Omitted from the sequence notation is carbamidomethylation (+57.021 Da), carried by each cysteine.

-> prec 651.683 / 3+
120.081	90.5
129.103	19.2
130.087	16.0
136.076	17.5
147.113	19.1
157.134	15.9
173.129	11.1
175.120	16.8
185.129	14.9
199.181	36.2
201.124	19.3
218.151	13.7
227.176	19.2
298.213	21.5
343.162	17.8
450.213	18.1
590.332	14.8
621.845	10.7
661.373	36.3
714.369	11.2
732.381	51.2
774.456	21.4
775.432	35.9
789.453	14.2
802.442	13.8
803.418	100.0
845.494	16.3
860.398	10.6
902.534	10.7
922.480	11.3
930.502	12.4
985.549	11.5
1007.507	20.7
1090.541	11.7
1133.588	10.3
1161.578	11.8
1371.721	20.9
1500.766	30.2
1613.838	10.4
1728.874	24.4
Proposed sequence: RGAVFGSGAFGTALACVLAK (probable)
Chemical formula: C87H141N25O24S | Calculated mass: 1952.0302 Da | Share of listed intensity explained: 58% | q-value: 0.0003 | Measured neutral mass: 1952.027 Da
Annotated peaks: {"immonium F": 120.081, "y1-H2O+": 129.103, "y1-NH3+": 130.087, "y1+": 147.113, "internal AL-CO": 157.134, "internal AL": 185.129, "y2-NH3+": 201.124, "y2+": 218.151, "y5+": 590.332, "y6+": 661.373, "b8-H2O+": 714.369, "b8+": 732.381, "y7+": 774.456, "b9+": 803.418, "y8+": 845.494, "y10-H2O+": 985.549, "b11+": 1007.507, "b12-H2O+": 1090.541, "b13-H2O+": 1161.578}

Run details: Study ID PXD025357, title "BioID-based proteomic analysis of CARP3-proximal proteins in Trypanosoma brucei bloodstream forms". Sample origin: Trypanosoma brucei. The sample: material: cells; time: bloodstream form. Cleaved with trypsin. Instrument for these spectra: Q Exactive. Where isotope peaks gave a fragment's charge, it was converted to its singly charged m/z.